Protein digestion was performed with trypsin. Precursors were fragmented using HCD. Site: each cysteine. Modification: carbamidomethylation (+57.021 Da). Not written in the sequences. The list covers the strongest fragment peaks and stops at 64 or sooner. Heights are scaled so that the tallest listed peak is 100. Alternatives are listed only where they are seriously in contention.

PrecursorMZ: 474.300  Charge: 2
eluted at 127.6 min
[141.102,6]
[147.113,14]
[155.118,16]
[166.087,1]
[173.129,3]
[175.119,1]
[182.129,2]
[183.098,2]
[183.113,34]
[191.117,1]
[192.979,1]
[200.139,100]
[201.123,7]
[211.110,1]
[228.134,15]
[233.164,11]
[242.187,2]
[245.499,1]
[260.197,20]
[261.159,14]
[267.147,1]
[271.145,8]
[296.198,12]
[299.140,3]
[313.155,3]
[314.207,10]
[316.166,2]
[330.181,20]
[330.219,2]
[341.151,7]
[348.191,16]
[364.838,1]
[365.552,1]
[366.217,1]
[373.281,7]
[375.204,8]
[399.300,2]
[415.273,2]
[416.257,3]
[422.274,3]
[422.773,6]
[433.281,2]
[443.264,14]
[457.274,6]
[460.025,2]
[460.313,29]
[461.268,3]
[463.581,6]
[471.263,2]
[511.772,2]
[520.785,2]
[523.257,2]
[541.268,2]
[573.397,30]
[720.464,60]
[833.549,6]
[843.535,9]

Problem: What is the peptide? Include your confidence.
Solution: NLFLSLLK (0.99)

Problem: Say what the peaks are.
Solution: a2 at 200.14, y6 at 720.46, int. LS-H2O at 183.11, y5 at 573.40, y4 at 460.31, int. FLS-H2O at 330.18, y2 at 260.20, int. FLS at 348.19, b2 at 228.13, int. LF at 261.16, y1 at 147.11, int. LSL-H2O at 296.20, int. LF-CO at 233.16, int. LSL at 314.21, b3 at 375.20, y3 at 373.28, int. LS at 201.12, y7 at 833.55, int. LS-CO at 173.13, y2-H2O at 242.19, b4-NH3 at 471.26, b2-NH3 at 211.11

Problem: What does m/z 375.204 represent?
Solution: m/z: 375.204 | Ion: b3 | Description: the first 3 residues (NLF), charge 1+